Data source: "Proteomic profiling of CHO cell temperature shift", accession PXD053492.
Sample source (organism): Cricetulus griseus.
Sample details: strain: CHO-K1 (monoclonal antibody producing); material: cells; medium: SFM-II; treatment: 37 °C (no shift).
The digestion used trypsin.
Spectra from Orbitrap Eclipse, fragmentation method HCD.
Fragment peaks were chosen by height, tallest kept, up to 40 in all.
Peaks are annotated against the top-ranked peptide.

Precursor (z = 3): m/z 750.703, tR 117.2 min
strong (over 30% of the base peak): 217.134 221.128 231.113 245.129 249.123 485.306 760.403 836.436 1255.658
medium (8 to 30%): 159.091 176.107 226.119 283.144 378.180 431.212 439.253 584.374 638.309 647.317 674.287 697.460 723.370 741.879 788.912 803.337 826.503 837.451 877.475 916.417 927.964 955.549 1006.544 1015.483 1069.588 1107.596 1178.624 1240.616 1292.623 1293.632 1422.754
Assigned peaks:
| m/z | ion |
|---|---|
| 836.436 | y7 |
| 1006.544 | y9 |
| 1107.596 | y10 |
| 1178.624 | y11 |
| 1422.754 | y13 |
| 760.403 | y14 2+ |
| 788.912 | y15 2+ |
| 927.964 | y17 2+ |
| 249.123 | b2 |
| 674.287 | b5 |
| 231.113 | b2-H2O |
| 378.180 | b3-H2O |
| 221.128 | a2 |
Potential peptides:
1. FTFYDGPPFATGLPHYGHIL, probability 0.90
Modifications: none
Intensity explained: 33%
Protein: Isoleucine--tRNA ligase, cytoplasmic (Iars1, G3HP24)
Observed mass: 2249.087 Da
Specificity: one end was not made by the enzyme
Order not fixed by the main ion series: F1-T2, Y4-D5, P8-F9, G12-L13, P14-L20